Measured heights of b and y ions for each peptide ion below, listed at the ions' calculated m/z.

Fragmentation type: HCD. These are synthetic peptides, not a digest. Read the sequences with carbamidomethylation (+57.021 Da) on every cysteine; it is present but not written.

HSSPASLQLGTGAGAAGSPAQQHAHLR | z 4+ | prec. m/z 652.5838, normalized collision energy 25
175.119 4 y1+
225.098 16 b2+
284.130 1 b6++
288.203 2 y2+
312.130 10 b3+
340.672 13 b7++
382.204 2 y10+++
404.701 19 b8++
425.262 5 y3+
445.241 1 y7++
461.243 15 b9++
467.576 2 y14+++
480.220 6 b5+
489.754 11 b10++
491.255 2 y15+++
496.299 4 y4+
510.262 3 y16+++
529.286 18 y9++
540.278 14 b11++
543.945 5 y17+++
562.952 3 y18+++
567.252 12 b6+
568.788 9 b12++
572.802 10 y10++
600.647 6 y19+++
601.313 64 y11++
604.307 11 b13++
632.818 11 b14++
636.831 59 y12++
643.333 7 y20+++
668.336 6 b15++
672.350 28 y13++
680.336 15 b7+
700.861 100 y14++
703.855 3 b16++
728.358 2 b24+++
736.379 28 y15++
761.417 3 y6+
764.890 52 y16++
808.395 38 b8+
815.414 19 y17++
843.925 46 y18++
900.467 15 y19++
921.479 11 b9+
978.500 6 b10+
1057.565 6 y9+
1079.548 2 b11+
1136.569 2 b12+
1201.619 2 y11+

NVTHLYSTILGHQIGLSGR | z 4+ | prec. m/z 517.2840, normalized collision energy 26
319.172 16 y3+
384.228 11 y11+++
432.257 9 y4+
434.243 28 y8++
462.754 41 y9++
489.278 33 y5+
519.296 100 y10++
565.309 9 b5+
575.838 39 y11++
602.362 18 y6+
618.339 89 y17+++
626.362 18 y12++
651.362 10 y18+++
669.878 12 y13++
751.410 27 y14++
807.952 14 y15++

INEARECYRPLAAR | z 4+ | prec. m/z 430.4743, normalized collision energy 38
175.119 71 y1+
228.134 7 b2+
246.156 9 y2+
264.169 11 y5++
317.193 21 y3+
342.219 6 y6++
423.751 10 y7++
430.277 14 y4+
431.228 6 y10+++
454.907 56 y11+++
491.914 8 b12+++
497.921 24 y12+++
503.766 20 y8++
527.330 100 y5+
535.935 95 y13+++
568.287 37 y9++
645.306 3 b10++
746.378 4 y12++

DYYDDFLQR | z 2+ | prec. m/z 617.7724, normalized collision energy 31
175.119 21 y1+
279.098 26 b2+
303.178 10 y2+
416.262 12 y3+
563.330 36 y4+
678.357 40 y5+
793.384 79 y6+
956.447 100 y7+

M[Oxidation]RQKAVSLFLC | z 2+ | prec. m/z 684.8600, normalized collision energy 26
179.048 100 y1+
292.133 72 y2+
439.201 30 y3+
465.763 32 b8++
539.297 41 b9++
595.839 88 b10++
631.334 25 b5+
730.403 47 b6+
930.519 35 b8+
1077.587 54 b9+
1190.671 25 b10+

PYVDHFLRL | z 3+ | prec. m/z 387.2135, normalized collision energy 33
132.102 2 y1+
261.123 20 b2+
288.203 32 y2+
306.642 3 b5++
343.211 44 y5++
360.192 4 b3+
400.724 27 y6++
401.287 47 y3+
450.259 15 y7++
514.769 1 b8++
531.790 11 y8++
548.355 100 y4+
612.278 4 b5+
685.414 59 y5+
800.441 66 y6+
899.510 13 y7+

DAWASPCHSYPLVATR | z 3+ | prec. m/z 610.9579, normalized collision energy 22
175.119 1 y1+
187.071 9 b2+
223.640 1 y4++
276.167 1 y2+
328.708 19 y6++
347.204 3 y3+
373.151 23 b3+
444.188 12 b4+
446.272 5 y4+
506.701 1 b9++
522.285 2 y9++
531.220 5 b5+
559.356 3 y5+
588.232 2 b10++
602.301 7 y10++
636.759 1 b11++
650.827 40 y11++
656.409 20 y6+
693.301 1 b12++
694.343 69 y12++
729.862 100 y13++
742.835 1 b13++
819.472 2 y7+
822.901 32 y14++
858.420 1 y15++
906.504 3 y8+
1012.394 1 b9+
1043.563 1 y9+
1175.458 4 b10+
1203.594 1 y10+
1385.594 1 b12+

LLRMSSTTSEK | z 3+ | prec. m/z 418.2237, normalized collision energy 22
147.113 6 y1+
192.142 3 b3++
227.175 6 b2+
232.621 4 y4++
257.662 2 b4++
276.155 2 y2+
283.145 5 y5++
301.178 5 b5++
326.661 2 y6++
344.694 4 b6++
363.187 15 y3+
383.277 4 b3+
395.218 3 b7++
464.235 37 y4+
489.258 1 b9++
513.748 57 y9++
514.317 2 b4+
553.779 1 b10++
565.283 23 y5+
570.290 100 y10++
601.349 10 b5+
652.315 11 y6+
688.381 10 b6+
739.347 4 y7+
789.429 4 b7+
870.387 1 y8+

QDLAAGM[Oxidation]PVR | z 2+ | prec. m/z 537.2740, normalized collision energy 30
175.119 14 y1+
244.093 58 b2+
357.177 34 b3+
359.189 4 y7++
371.240 39 y3+
428.214 6 b4+
518.276 6 y4+
575.297 82 y5+
646.334 100 y6+
717.371 81 y7+
830.455 45 y8+